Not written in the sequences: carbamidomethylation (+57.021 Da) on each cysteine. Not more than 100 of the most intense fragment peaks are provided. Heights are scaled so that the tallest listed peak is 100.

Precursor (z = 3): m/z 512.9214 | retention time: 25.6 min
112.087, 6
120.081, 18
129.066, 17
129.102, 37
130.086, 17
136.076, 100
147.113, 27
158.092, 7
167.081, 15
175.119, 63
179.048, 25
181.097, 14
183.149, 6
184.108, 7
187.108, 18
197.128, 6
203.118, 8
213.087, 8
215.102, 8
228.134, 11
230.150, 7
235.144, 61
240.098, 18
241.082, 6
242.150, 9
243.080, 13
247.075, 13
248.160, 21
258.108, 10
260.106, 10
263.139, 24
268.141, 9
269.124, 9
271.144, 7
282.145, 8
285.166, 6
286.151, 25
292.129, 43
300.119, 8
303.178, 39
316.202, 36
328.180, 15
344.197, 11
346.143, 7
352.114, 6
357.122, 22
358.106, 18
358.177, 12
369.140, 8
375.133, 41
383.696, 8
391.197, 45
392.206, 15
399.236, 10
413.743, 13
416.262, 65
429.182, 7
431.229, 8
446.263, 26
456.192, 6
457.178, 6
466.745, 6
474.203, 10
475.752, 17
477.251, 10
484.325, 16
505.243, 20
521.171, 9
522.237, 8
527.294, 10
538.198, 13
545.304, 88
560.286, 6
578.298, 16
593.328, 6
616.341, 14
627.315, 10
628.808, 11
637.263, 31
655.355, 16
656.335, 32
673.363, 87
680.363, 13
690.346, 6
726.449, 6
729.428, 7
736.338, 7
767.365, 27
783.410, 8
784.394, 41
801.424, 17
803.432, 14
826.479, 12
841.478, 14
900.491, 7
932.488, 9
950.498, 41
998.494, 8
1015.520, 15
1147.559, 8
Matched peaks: 112.087 [Imm-R-NH3], 136.076 [Imm-Y], 158.092 [y1-NH3], 175.119 [y1], 187.108 [int. DV-CO], 215.102 [int. DV], 228.134 [int. VQ], 235.144 [a2], 240.098 [int. QE-H2O], 242.150 [int. LQ], 247.075 [int. MD], 258.108 [int. QE], 260.106 [int. QM], 263.139 [b2], 285.166 [y2-H2O], 286.151 [y2-NH3], 292.129 [int. YQ], 303.178 [y2], 328.180 [y5-H2O^2], 346.143 [int. MDV], 375.133 [int. QMD], 391.197 [b3], 392.206 [y6-H2O^2], 399.236 [y3-NH3], 416.262 [y3], 474.203 [int. QMDV], 522.237 [b4], 527.294 [y4-H2O], 538.198 [int. YQMD], 545.304 [y4], 628.808 [y10-H2O^2], 637.263 [b5], 655.355 [y5-H2O], 656.335 [y5-NH3], 673.363 [y5], 736.338 [b6], 783.410 [y6-H2O], 784.394 [y6-NH3], 801.424 [y6], 900.491 [y7], 998.494 [y8-NH3], 1015.520 [y8]
Interpretation: VYQMDVQQELQR, probability 99%
PTMs: none
Elemental formula: C65H105N19O22S
Theoretical neutral mass: 1535.7402 Da
Error: +1.4 ppm
Precursor neutral mass: 1535.742 Da
Stretches of unproven order: V1-Y2
Further peaks fit a co-eluting peptide: SPDLEPVLR [z=2] - 300.119 [b3], 484.325 [y4], 726.449 [y6], 841.478 [y7]

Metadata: Proteolysis was carried out with trypsin. The data come from Q Exactive.